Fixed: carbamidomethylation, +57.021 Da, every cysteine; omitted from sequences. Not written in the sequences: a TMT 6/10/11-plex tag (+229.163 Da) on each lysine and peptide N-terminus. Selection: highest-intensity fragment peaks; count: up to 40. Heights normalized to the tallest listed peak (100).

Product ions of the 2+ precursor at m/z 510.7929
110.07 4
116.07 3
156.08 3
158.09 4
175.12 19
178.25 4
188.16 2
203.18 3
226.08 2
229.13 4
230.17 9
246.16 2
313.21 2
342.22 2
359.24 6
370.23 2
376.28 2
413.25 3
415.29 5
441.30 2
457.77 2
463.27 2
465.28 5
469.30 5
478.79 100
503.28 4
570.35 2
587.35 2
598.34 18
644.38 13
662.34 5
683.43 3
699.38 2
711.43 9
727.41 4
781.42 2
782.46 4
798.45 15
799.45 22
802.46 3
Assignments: 158.09 (y1-NH3+), 175.12 (y1+), 229.13 (y2-NH3+), 230.17 (tag ion), 246.16 (y2+), 342.22 (y3-NH3+), 359.24 (y3+), 370.23 (b2-CH4SO+), 469.30 (b3-CH4SO+), 478.79 (p-CH4SO++), 587.35 (y5+), 598.34 (b4-CH4SO+), 644.38 (y6+), 662.34 (b4+), 711.43 (b5-CH4SO+), 782.46 (b6-CH4SO+)
Peptide matches:
1) M(ox)GVELAR, probability 0.99
Elemental formula: C40[13C]4H78N11[15N]O13S | Theoretical neutral mass: 1019.5637 Da | Precursor mass error: +7.4 ppm | Matched intensity: 67% | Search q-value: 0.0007 | Protein's organism: Desulfitobacterium hafniense | Observed mass: 1019.571 Da | Order not fixed by the main ion series: V3-E4

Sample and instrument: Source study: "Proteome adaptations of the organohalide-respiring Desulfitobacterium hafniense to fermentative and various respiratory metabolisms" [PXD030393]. The specimen is from Desulfitobacterium hafniense DCB-2. Sample conditions: strain: DCB-2; material: cells; extract: OFF-Gel peptide fraction; fraction: 08. Enzyme: trypsin. MS2 spectra: HCD, acquired on Orbitrap Fusion Lumos.